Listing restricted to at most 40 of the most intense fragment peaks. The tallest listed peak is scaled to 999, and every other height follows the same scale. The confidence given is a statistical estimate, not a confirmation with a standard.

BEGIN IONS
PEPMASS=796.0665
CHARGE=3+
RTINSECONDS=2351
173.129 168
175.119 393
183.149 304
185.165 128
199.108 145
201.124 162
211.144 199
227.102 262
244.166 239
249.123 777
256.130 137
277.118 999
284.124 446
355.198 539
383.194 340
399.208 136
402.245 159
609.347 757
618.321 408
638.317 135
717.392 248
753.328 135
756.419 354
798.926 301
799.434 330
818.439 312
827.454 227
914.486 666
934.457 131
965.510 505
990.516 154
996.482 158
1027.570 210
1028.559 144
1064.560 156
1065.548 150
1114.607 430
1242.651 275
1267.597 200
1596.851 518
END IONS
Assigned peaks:
mz,ion
175.12,y1 +R
399.21,y3 +SH
609.35,y5 +PL
756.42,y6 +F
827.45,y7 +A
914.49,y8 +S
1027.57,y9 +L
1114.61,y10 +S
1242.65,y11 +Q
1596.85,y15
798.93,y15²⁺
277.12,b2 +FE
249.12,a2
173.13,internal SL-CO
183.15,internal PL-CO
199.11,internal PE-CO
201.12,internal SL
211.14,internal PL
227.10,internal PE
256.13,internal PSA
284.12,internal PEG
355.20,internal VPSA
383.19,internal PEGV
799.43,y15²⁺ M+1
First choice: FEMPEGVPSAVQSLSAFPLSHR
Match confidence: 99%
Modifications: none; Formula: C107H164N28O32S; Precursor error: -0.4 ppm; Backbone bonds with an ion: 11 of 21; Order not fixed by the main ion series: F1-E2, M3-V7, P8-V11, P18-L19, S20-H21

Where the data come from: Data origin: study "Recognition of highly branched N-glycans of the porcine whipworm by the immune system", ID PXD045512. Sample species: Trichuris suis. The protein sample was treated with trypsin for digestion. Note that the instrument was Q Exactive.